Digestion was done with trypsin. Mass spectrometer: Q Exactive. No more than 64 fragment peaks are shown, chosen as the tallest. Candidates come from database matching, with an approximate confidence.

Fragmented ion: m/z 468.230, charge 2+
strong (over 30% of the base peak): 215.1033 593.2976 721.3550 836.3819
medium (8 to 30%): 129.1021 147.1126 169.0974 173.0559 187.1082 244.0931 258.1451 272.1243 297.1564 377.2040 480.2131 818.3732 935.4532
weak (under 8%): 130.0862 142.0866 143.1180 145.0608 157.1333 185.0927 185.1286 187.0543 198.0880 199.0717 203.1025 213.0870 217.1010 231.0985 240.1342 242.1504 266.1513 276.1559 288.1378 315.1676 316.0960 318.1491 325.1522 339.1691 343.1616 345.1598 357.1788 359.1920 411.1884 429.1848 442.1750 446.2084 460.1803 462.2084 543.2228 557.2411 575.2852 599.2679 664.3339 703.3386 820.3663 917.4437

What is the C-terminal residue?
Lysine [K].

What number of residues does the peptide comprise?
It contains 9 residues.

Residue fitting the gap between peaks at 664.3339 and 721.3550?
The spacing of 57.0211 matches glycine (G), whose residue mass is 57.0215.

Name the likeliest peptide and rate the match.
#1 VDGALCTEK (0.99)

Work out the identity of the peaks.
y1 147.11; y2 276.16; y3 377.20; y4 480.21; y5 593.30; y6 664.33; y7 721.36; y8 836.38; b2 215.10; b3 272.12; b4 343.16; y1-18 129.10; y1-17 130.09; y2-18 258.15; y3-18 359.19; y5-18 575.29; y7-18 703.34; y8-18 818.37; b4-18 325.15; a2 187.11; a4 315.17; prec 935.45; internal DG-28 145.06; internal AL-28 157.13; internal DG 173.06; internal AL 185.13; internal TE-28 203.10; internal TE-18 213.09; internal LC 217.10; internal TE 231.10; internal GAL 242.15; internal DGA 244.09; internal ALC 288.14; internal LCT 318.15; internal GALC 345.16; internal DGAL 357.18